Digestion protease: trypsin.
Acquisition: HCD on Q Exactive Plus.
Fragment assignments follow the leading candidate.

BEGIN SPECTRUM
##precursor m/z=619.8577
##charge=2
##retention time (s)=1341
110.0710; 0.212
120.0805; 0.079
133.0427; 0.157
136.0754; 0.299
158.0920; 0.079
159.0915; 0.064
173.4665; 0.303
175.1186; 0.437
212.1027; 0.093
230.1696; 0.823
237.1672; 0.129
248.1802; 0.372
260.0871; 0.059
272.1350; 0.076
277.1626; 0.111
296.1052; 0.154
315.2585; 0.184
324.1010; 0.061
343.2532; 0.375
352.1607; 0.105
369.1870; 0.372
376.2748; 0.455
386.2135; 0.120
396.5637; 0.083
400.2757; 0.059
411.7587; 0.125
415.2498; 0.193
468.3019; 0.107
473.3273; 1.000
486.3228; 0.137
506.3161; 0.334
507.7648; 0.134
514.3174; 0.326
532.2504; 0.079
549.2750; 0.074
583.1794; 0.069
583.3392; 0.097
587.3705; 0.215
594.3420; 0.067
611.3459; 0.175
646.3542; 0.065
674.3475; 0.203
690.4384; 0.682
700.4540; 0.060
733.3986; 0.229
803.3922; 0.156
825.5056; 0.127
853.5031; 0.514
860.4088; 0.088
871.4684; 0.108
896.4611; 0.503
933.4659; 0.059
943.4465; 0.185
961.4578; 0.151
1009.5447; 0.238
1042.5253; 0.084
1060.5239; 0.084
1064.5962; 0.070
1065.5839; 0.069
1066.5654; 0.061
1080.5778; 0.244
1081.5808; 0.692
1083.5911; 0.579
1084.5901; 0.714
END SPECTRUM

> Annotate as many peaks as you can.
175.1186 -> y1 +R | 386.2135 -> y3 +PN | 549.2750 -> y4 +Y | 733.3986 -> y6 +IA | 896.4611 -> y7 +Y | 343.2532 -> b1 +(tmt)-L | 506.3161 -> b2 +Y | 690.4384 -> b4 +IA | 853.5031 -> b5 +Y | 1064.5962 -> b7 +PN | 158.0920 -> y1-NH3 | 272.1350 -> y2-NH3 | 369.1870 -> y3-NH3 | 532.2504 -> y4-NH3 | 315.2585 -> a1 | 825.5056 -> a5 | 611.3459 -> p-NH3++ | 136.0754 -> Y immonium | 230.1696 -> whole tag

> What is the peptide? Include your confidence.
(tmt)-LYIAYPNR (confidence 98%)
Likely also present: (tmt)-AGGVC(cam)EGTVC(cam)YSGDMLNPK(tmt), 4+, precursor 619.05. Ions: 376.2748 -> y1 | 415.2498 -> b3 | 473.3273 -> y2 | 514.3174 -> b4 | 587.3705 -> y3 | 674.3475 -> b5 | 700.4540 -> y4 | 803.3922 -> b6 | 860.4088 -> b7 | 961.4578 -> b8 | 1060.5239 -> b9